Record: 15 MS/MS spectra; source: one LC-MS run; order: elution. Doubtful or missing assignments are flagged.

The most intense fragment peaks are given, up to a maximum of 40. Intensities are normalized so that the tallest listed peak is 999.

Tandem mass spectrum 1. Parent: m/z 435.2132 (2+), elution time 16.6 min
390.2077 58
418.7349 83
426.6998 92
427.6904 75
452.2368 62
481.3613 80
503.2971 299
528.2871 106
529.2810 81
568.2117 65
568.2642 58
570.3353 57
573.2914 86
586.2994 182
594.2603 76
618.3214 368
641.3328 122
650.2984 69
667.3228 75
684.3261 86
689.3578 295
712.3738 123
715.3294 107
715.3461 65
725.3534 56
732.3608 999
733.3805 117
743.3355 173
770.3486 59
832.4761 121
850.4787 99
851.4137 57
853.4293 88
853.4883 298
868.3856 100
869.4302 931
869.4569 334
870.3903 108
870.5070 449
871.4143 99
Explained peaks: 390.2077 y3 +NTR; 503.2971 y4 +L; 618.3214 y5 +D; 732.3608 y6 +N; 594.2603 b5; 715.3294 y6-NH3; 426.6998 parent-NH3++
Call: HNDLNTR
Confidence in the match: 99%
Runners-up: -
PTMs: none; Elemental formula: C34H56N14O13; Precursor error: -3.8 ppm; Peptide ends: one end was not made by the enzyme

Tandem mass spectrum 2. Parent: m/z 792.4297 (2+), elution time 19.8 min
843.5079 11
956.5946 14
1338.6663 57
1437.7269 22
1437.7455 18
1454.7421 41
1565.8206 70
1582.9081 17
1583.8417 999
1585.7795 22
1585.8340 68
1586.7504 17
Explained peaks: 843.5079 y7; 956.5946 y8 +I; 1338.6663 b12; 1437.7269 b13 +V; 1583.8417 parent
Call: PNTDAEITRKPDVK
Confidence in the match: 90%
Runners-up: -
PTMs: none; Elemental formula: C67H114N20O24; Precursor error: +8.4 ppm; Protein: Elongation factor G (fusA, A0A3M7LG00); Peptide ends: one end was not made by the enzyme

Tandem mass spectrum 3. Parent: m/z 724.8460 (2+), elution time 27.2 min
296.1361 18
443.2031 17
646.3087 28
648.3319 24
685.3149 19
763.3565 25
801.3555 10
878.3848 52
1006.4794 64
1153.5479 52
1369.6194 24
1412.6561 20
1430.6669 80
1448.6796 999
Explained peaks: 648.3319 y6; 763.3565 y7 +D; 878.3848 y8 +D; 1006.4794 y9 +K; 1153.5479 y10 +F; 296.1361 b3 +GTH; 443.2031 b4 +F; 801.3555 b7 +KDD; 1448.6796 parent
Call: GTHFKDDGSEISR
Confidence in the match: 90%
Runners-up: -
PTMs: none; Elemental formula: C60H93N19O23; Precursor error: +5.7 ppm; Protein: Chaperone protein DnaK (dnaK, A0A3M7LBM4); Peptide ends: one end was not made by the enzyme

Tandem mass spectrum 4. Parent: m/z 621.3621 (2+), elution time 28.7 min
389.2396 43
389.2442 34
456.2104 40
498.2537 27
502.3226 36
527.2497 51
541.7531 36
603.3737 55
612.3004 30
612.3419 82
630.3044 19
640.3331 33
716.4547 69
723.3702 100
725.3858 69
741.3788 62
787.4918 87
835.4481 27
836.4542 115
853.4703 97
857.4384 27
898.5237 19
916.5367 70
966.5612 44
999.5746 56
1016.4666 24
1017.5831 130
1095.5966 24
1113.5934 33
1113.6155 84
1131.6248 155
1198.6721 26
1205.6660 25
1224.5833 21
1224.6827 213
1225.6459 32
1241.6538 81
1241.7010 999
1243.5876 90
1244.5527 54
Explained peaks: none made
Call: none found

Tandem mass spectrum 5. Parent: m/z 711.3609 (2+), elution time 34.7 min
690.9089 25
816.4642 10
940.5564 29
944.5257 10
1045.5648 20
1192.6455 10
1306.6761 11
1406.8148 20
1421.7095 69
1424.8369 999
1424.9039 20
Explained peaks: 816.4642 y7; 944.5257 y8 +Q; 1045.5648 y9 +T; 1192.6455 y10 +F; 1306.6761 y11 +N; 1421.7095 parent
Call: N[Deamidated]NFTQMIAKEPK
Confidence in the match: 60%
Runners-up: NN[Deamidated]FTQMIAKEPK, probability 25%; NNFTQMIAKEPK with an M+1 precursor, probability 5%
Protein: Tetratricopeptide repeat protein (D1632_17585, A0A3M7L824)

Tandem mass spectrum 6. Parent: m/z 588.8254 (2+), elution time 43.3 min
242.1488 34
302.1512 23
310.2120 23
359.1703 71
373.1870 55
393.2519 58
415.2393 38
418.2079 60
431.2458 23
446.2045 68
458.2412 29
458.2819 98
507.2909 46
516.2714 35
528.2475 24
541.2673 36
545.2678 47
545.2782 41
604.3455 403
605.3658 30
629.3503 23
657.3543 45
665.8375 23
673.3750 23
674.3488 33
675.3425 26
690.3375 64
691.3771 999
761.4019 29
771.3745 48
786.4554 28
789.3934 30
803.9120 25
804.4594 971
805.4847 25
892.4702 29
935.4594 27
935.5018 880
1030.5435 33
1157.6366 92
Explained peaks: 393.2519 y3 +FVK; 507.2909 y4 +N; 604.3455 y5 +P; 691.3771 y6 +S; 804.4594 y7 +L; 935.5018 y8 +M; 242.1488 b3 +AGI; 373.1870 b4 +M; 1030.5435 b10; 673.3750 y6-H2O; 674.3488 y6-NH3; 786.4554 y7-H2O; 302.1512 int GIM; 359.1703 int PNF; 415.2393 int GIML; 446.2045 int SPNF; 458.2412 int PNFV
Call: AGIMLSPNFVK
Confidence in the match: 99%
Runners-up: -
PTMs: none; Elemental formula: C54H89N13O14S; Precursor error: -0.9 ppm; Protein: Glyceraldehyde-3-phosphate dehydrogenase (gap, A0A3M7L5I1); Peptide ends: one end was not made by the enzyme

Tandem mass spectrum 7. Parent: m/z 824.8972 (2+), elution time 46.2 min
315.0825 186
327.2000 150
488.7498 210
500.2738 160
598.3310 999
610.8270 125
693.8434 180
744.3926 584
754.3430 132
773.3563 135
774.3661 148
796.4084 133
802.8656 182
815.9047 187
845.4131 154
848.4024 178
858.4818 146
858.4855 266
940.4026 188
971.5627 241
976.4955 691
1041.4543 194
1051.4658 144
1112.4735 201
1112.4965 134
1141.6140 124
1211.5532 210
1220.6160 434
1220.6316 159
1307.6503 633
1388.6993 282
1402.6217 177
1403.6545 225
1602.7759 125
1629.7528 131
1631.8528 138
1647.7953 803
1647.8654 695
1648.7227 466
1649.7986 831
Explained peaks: 598.3310 y5; 858.4818 y7 +LF; 971.5627 y8 +I; 1388.6993 y12; 1051.4658 b9
Call: MEMN[Deamidated]GNILFPPTQR
Confidence in the match: 50%
Runners-up: MEMNGN[Deamidated]ILFPPTQR, probability 15%
The peaks do not settle the modification site.

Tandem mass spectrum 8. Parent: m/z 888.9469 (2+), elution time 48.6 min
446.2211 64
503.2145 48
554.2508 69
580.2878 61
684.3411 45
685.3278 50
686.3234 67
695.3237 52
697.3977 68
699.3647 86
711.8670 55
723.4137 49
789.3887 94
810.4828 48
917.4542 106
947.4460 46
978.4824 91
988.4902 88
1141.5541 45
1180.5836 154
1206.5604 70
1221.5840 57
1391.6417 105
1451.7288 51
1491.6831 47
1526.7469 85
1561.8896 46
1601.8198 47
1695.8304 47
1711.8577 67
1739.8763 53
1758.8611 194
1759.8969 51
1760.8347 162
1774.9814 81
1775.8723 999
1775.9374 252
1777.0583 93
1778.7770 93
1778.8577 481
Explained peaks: 917.4542 y7; 1206.5604 y10 +M[Oxidation]AA; 789.3887 b7; 988.4902 b9 +AQ
Call: IGTLWM[Oxidation]AAQQ[Deamidated]WQQAK
Confidence in the match: 20%
Runners-up: IGTLWM[Oxidation]AAQQWQQ[Deamidated]AK, probability 15%; IGTLWM[Oxidation]AAQQWQ[Deamidated]QAK, probability 15%
The peaks do not settle the modification site.

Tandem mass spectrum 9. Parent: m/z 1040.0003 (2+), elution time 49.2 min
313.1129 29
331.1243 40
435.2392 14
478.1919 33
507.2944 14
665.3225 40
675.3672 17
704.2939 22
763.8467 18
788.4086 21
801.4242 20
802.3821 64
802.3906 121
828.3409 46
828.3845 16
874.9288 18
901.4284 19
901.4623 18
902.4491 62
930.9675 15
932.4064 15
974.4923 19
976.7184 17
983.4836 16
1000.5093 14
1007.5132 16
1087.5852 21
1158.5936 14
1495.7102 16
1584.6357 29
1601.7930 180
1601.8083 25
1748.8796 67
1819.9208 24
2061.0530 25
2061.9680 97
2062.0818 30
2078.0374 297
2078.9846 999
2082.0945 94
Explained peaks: 435.2392 y3 +YPR; 665.3225 y5 +TE; 802.3821 y6 +H; 901.4623 y7 +V; 1000.5093 y8 +V; 1601.7930 y13; 1748.8796 y14 +F; 874.9288 y14++; 331.1243 b3 +NSE; 478.1919 b4 +F; 704.2939 b6 +PE; 932.4064 b8 +DL; 983.4836 y8-NH3; 313.1129 b3-H2O; 2078.9846 parent
Call: NSEFPEDLFVVHTEYPR
Confidence in the match: 99%
Runners-up: -
PTMs: none; Elemental formula: C95H135N23O30; Precursor error: +5.5 ppm; Protein: Uncharacterized protein (D1631_12580, A0A3M7TKH7); Peptide ends: one end was not made by the enzyme

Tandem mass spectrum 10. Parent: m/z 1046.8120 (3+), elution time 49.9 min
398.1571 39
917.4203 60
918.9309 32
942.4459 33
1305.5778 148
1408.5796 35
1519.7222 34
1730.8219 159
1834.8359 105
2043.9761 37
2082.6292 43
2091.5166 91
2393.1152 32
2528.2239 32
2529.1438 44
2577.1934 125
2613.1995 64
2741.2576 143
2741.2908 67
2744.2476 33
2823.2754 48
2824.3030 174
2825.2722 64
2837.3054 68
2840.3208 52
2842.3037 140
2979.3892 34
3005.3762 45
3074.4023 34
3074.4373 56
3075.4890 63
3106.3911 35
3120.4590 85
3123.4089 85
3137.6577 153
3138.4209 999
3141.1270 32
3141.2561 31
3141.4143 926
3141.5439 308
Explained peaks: 398.1571 y3 +TYN[Deamidated]; 917.4203 y15++; 2043.9761 y17 +PI; 1305.5778 b11; 2393.1152 b20; 2741.2576 b23 +NAY; 2842.3037 b24 +T; 3005.3762 b25 +Y; 2824.3030 b24-H2O; 2825.2722 b24-NH3; 3138.4209 parent
Call: C[Carbamidomethyl]FDSNDKEVPIPPNYKDLIM[Oxidation]NAYTYN[Deamidated]
Confidence in the match: 30%
Runners-up: C[Carbamidomethyl]FDSNDKEVPIPPNYKDLIM[Oxidation]N[Deamidated]AYTYN, probability 5%
The peaks do not settle the modification site.

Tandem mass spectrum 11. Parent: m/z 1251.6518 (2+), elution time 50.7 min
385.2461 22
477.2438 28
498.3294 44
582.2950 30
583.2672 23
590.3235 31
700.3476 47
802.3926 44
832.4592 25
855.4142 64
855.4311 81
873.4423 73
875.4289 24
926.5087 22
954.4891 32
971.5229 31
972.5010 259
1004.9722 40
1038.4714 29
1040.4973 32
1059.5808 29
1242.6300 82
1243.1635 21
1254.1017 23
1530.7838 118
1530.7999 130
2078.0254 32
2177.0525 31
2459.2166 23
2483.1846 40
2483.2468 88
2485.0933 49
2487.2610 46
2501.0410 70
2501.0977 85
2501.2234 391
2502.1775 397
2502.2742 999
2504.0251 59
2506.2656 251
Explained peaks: 477.2438 y4; 590.3235 y5 +L; 832.4592 y7 +EI; 1059.5808 y10 +GGL; 1530.7838 y14; 802.3926 b9; 873.4423 b10 +A; 972.5010 b11 +V; 582.2950 b7-H2O; 583.2672 b7-NH3; 855.4142 b10-H2O; 954.4891 b11-H2O; 1242.6300 parent-H2O++; 2502.2742 parent
Call: AVAAQ[Deamidated]SATTAVPNPYGGLEILSNTR
Confidence in the match: 80%
Runners-up: -

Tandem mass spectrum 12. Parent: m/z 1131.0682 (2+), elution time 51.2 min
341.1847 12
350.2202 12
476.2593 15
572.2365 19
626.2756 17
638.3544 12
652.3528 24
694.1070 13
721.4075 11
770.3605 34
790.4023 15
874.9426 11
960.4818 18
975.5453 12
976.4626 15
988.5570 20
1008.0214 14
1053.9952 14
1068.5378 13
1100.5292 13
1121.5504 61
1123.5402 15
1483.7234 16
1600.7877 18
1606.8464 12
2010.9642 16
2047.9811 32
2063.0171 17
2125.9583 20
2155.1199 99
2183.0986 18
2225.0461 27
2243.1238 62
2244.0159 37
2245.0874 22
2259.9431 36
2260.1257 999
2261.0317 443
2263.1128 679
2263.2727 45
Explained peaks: 572.2365 b5; 770.3605 b7 +VV; 1068.5378 b10 +LNA; 1121.5504 parent-H2O++; 2260.1257 parent
Call: DDNNIVVLNADTGDIASISSVK with an M+1 precursor
Confidence in the match: 35%
Runners-up: -

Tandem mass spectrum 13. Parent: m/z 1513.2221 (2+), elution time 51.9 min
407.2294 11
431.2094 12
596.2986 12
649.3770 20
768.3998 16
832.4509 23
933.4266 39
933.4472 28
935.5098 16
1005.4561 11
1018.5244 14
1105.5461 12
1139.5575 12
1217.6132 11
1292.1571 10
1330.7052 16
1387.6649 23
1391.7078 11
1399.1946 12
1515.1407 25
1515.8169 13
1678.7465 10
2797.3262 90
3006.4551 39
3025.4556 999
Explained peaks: 933.4472 y9; 2797.3262 y29; 1018.5244 b10; 1217.6132 b13 +AGA; 1330.7052 b14 +I; 407.2294 b4-NH3; 649.3770 b7-H2O
Call: INPVATAYSTAGAIGGWDSSTAPNGSWSASK with an M+1 precursor
Confidence in the match: 55%
Runners-up: -

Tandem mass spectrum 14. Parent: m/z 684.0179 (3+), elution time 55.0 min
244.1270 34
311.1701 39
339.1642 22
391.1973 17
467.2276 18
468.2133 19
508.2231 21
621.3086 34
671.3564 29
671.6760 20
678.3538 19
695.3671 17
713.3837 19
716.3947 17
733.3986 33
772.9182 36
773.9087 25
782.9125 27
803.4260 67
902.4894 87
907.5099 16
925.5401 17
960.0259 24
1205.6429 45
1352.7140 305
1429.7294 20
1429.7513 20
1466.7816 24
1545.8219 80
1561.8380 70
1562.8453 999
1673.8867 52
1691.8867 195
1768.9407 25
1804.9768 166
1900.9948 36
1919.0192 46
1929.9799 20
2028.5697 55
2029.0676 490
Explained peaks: 716.3947 y6; 803.4260 y7 +S; 902.4894 y8 +V; 1429.7294 y13; 1919.0192 y17; 508.2231 b4; 621.3086 b5 +I; 244.1270 y2-NH3; 1900.9948 y17-H2O
Call: MVNYIPIEGMVSQ[Deamidated]NVLNK
Confidence in the match: 30%
Runners-up: MVNYIPIEGMVSQN[Deamidated]VLNK, probability 25%; MVNYIPIEGMVSQNVLN[Deamidated]K, probability 20%
The peaks do not settle the modification site.

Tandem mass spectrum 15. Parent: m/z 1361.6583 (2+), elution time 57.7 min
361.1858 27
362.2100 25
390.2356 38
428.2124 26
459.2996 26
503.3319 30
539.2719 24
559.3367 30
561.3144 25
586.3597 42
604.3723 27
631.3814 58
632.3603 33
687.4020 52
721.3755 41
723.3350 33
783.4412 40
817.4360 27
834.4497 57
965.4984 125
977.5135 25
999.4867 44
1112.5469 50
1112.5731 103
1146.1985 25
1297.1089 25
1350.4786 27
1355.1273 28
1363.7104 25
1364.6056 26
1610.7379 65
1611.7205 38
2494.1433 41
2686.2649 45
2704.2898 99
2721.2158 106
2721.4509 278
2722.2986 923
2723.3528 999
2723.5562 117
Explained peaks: 459.2996 y4; 631.3814 y6 +AT; 977.5135 y9 +TNM; 1610.7379 y14; 390.2356 b3 +ILY; 503.3319 b4 +I; 604.3723 b5 +T; 834.4497 b7 +TE; 965.4984 b8 +M; 1112.5731 b9 +F; 586.3597 b5-H2O; 687.4020 b6-H2O; 2722.2986 parent
Call: ILYITTEMFPYQ[Deamidated]EDTNMATVVNK
Confidence in the match: 70%
Runners-up: ILYITTEMFPYQEDTNMATVVN[Deamidated]K, probability 5%
The peaks do not settle the modification site.

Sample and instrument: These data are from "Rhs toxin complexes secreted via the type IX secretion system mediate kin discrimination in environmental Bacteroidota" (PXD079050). Origin (species): Chryseobacterium nematophagum. Conditions of this sample: material: culture supernatant (secreted proteins); time: overnight culture; extract: TCA precipitation. Digestion enzyme: trypsin. Mass spectrometer: timsTOF HT.